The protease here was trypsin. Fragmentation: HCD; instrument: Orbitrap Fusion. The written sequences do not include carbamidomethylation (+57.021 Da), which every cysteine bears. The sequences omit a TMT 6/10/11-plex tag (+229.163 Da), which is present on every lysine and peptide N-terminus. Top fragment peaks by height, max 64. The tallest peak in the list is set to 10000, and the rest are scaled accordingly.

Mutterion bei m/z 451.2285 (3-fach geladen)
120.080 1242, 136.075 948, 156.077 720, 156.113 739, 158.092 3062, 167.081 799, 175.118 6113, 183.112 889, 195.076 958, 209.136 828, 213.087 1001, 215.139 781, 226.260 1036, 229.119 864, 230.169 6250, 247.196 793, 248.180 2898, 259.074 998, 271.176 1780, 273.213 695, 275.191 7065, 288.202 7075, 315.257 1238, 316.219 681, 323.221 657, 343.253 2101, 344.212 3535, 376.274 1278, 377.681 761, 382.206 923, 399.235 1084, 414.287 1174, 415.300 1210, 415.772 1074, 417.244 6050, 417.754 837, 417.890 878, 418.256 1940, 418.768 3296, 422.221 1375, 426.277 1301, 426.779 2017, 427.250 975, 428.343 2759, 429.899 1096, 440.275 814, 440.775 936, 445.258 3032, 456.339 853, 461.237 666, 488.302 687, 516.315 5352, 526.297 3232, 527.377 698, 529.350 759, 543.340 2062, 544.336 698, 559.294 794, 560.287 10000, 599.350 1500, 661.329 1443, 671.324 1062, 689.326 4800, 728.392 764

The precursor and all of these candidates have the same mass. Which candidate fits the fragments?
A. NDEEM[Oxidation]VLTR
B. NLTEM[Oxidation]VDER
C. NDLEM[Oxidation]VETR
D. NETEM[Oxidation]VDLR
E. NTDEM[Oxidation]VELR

The peptide is NTDEM[Oxidation]VELR (E). b and y ions matched to peaks: 2 for A, 2 for B, 2 for C, 3 for D and 8 for E.

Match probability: 99%
Peaks accounted for: 560.29 -> b3, 288.20 -> y2, 230.17 -> tag ion, 175.12 -> y1, 417.24 -> y3, 516.32 -> y4, 689.33 -> b4, 344.21 -> b1, 158.09 -> y1-NH3, 445.26 -> b2, 271.18 -> y2-NH3, 599.35 -> y5-CH4SO, 661.33 -> a4, 399.24 -> y3-H2O, 671.32 -> b4-H2O, 427.25 -> b2-H2O, 229.12 -> internal-VE, 728.39 -> y6-CH4SO, 316.22 -> a1